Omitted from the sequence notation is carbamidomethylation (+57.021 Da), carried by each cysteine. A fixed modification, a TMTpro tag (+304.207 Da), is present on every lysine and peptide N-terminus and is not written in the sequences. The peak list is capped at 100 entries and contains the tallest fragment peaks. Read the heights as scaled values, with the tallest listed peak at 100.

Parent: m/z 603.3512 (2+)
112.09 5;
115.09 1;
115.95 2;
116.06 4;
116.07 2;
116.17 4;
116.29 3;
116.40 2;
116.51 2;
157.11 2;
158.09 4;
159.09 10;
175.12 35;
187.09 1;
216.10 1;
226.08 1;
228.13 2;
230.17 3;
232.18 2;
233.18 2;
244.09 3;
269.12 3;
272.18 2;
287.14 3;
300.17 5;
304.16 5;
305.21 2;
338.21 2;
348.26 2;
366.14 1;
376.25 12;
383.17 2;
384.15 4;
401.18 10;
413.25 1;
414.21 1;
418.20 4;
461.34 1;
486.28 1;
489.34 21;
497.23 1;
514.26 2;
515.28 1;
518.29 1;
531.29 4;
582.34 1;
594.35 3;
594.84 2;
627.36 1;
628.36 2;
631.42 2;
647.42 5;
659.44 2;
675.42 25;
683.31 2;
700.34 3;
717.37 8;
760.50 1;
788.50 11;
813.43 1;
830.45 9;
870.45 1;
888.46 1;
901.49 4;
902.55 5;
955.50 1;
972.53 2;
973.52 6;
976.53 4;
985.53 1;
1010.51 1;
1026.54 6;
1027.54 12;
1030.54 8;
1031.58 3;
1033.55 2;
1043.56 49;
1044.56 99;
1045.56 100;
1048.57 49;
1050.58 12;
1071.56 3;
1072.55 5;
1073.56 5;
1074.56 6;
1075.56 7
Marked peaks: 112.09 immonium R-NH3, 157.11 y(1)-H2O, 158.09 y(1)-NH3, 159.09 immonium W, 175.12 y(1), 287.14 y(2)-NH3, 304.16 y(2), 305.21 whole tag, 348.26 a(1), 376.25 b(1), 401.18 y(3)-NH3, 413.25 internal LWL, 414.21 internal WLN, 418.20 y(3), 461.34 a(2), 489.34 b(2), 531.29 y(4), 594.35 parent-H2O++, 594.84 parent-NH3++, 647.42 a(3), 675.42 b(3), 700.34 y(5)-NH3, 717.37 y(5), 760.50 a(4), 788.50 b(4), 813.43 y(6)-NH3, 830.45 y(6), 902.55 b(5), 1031.58 b(6)
Candidate peptides:
  ALWLNER | firm
Modifications: only the fixed ones; Calculated monoisotopic mass: 1204.6889 Da; Precursor error: -0.9 ppm; Intensity explained: 30%; Taxon: Mus musculus; Observed mass: 1204.688 Da; Residues whose order the peaks leave open: none

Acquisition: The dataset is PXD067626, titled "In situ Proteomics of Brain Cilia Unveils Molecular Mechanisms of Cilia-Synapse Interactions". Species: Mus musculus. Conditions of this sample: extract: streptavidin-enriched biotinylated proteins; fraction: fraction 6. The digest was prepared with trypsin. Note that fragmentation was by HCD.